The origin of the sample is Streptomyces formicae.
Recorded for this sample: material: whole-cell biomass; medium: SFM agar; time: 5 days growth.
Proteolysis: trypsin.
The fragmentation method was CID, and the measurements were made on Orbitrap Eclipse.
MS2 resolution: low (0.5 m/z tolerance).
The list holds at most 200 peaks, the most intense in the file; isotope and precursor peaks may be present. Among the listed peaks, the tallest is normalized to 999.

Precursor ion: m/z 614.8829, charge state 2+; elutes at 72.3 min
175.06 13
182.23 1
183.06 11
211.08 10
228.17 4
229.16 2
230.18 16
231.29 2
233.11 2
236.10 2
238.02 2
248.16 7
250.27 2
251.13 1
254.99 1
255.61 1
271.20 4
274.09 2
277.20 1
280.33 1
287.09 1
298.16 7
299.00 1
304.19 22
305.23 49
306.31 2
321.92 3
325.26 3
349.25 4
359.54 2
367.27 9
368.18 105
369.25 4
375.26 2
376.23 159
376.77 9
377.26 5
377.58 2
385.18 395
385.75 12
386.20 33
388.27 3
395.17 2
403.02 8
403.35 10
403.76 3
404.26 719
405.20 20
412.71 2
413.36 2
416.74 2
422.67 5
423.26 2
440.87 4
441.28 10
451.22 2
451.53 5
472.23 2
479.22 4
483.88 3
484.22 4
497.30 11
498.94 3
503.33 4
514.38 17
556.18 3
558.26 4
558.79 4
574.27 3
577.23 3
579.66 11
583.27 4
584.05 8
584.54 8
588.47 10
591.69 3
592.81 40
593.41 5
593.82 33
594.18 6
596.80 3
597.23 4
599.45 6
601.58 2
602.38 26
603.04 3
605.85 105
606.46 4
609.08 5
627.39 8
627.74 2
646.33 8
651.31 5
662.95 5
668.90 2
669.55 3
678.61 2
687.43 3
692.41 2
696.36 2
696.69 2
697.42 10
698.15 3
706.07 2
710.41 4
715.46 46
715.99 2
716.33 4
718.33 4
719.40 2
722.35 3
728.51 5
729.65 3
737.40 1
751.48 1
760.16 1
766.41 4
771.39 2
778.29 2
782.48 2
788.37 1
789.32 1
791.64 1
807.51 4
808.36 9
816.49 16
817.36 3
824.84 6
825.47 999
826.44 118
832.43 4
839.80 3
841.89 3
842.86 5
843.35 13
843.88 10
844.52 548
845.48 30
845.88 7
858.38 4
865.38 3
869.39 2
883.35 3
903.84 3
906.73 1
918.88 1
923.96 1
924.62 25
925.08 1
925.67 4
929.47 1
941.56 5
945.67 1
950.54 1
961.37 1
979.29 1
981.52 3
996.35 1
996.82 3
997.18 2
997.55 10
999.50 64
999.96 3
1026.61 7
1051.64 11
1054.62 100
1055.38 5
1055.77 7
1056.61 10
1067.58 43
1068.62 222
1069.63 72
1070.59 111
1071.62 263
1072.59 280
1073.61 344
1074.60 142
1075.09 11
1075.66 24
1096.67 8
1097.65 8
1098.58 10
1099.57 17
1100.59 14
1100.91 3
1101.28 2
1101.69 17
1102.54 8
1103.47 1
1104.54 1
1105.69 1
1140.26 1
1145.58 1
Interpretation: [TMTpro]-VPTLEPLR, almost certain
PTMs: a TMTpro tag on the N-terminus
Theoretical neutral mass: 1227.7512 Da
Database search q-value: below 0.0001
Order not shown by the fragments: P2-T3, P6-L7
Peaks accounted for: y7 (825.47); b1 (404.26); b5 (844.52); y3 (385.18); a1 (376.23); y3-NH3 (368.18); precursor-H2O²⁺ (605.85); b7 (1054.62); y5-H2O²⁺ (305.23); b4 (715.46); b5 iso1 (845.48); b3 (602.38); b1 iso1 (405.20); y3-NH3 iso1 (369.25)